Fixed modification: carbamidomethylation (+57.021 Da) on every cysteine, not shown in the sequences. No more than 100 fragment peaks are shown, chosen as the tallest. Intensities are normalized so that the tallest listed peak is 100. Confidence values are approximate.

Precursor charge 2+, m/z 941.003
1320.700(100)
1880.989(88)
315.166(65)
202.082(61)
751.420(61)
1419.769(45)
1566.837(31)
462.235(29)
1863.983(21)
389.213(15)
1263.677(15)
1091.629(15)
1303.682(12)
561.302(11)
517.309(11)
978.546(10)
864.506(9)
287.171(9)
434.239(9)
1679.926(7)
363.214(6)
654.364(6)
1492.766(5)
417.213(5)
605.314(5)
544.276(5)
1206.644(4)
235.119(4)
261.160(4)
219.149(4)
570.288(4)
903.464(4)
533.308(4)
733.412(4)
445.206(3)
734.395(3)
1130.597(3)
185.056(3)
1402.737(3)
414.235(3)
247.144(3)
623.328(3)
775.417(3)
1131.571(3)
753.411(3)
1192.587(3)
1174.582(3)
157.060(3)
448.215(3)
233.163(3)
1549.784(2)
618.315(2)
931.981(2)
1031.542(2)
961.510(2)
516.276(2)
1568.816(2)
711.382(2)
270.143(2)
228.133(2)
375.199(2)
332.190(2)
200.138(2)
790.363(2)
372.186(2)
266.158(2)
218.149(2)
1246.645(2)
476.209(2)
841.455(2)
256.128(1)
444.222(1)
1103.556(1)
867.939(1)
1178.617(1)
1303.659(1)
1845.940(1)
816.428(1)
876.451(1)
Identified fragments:
* 218.15 = y2 +AK
* 332.19 = y3 +N
* 389.21 = y4 +G
* 517.31 = y5 +K
* 654.36 = y6 +H
* 751.42 = y7 +P
* 864.51 = y8 +L
* 978.55 = y9 +N
* 1091.63 = y10 +L
* 1206.64 = y11 +D
* 1263.68 = y12 +G
* 1320.70 = y13 +G
* 1419.77 = y14 +V
* 1566.84 = y15 +F
* 1679.93 = y16 +I
* 202.08 = b2 +SN
* 315.17 = b3 +I
* 462.24 = b4 +F
* 561.30 = b5 +V
* 618.32 = b6 +G
* 790.36 = b8 +GD
* 903.46 = b9 +L
* 1130.60 = b11 +NL
* 1492.77 = b14 +PHK
* 1549.78 = b15 +G
* 775.42 = b15++
* 867.94 = b17++ +NA
* 200.14 = y2-H2O
* 372.19 = y4-NH3
* 734.40 = y7-NH3
* 961.51 = y9-NH3
* 1246.65 = y12-NH3
* 623.33 = y12-H2O++
* 1303.68 = y13-NH3
* 1402.74 = y14-NH3
* 185.06 = b2-NH3
* 444.22 = b4-H2O
* 445.21 = b4-NH3
* 544.28 = b5-NH3
* 287.17 = a3
* 434.24 = a4
* 533.31 = a5
* 931.98 = p-H2O++
* 1880.99 = p
* 219.15 = internal FV-CO
* 228.13 = internal NI
* 233.16 = internal IF-CO
* 235.12 = internal PH
* 247.14 = internal FV
* 261.16 = internal IF
* 266.16 = internal HK
* 363.21 = internal PHK
* 605.31 = internal PHKGNA
Peptide call: SNIFVGGDLNLPHKGNAK
Assignment confidence: 99%
Other possibilities: n/a
Elemental formula: C83H133N25O25
Explained intensity: 90%
Bond coverage: 16 of 17
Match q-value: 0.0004
Protein: Microtubule-associated protein Jupiter (NEMVEDRAFT_v1g246076, A7SLR0)
Location: 100-117
Organism: Nematostella vectensis
Observed mass: 1879.991 Da
Order not fixed by the main ion series: S1-N2

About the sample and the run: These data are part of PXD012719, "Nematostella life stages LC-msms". The sample was prepared from Nematostella vectensis. The enzyme used for digestion was trypsin. The instrument used was Q Exactive. Where isotope peaks gave a fragment's charge, it was converted to its singly charged m/z.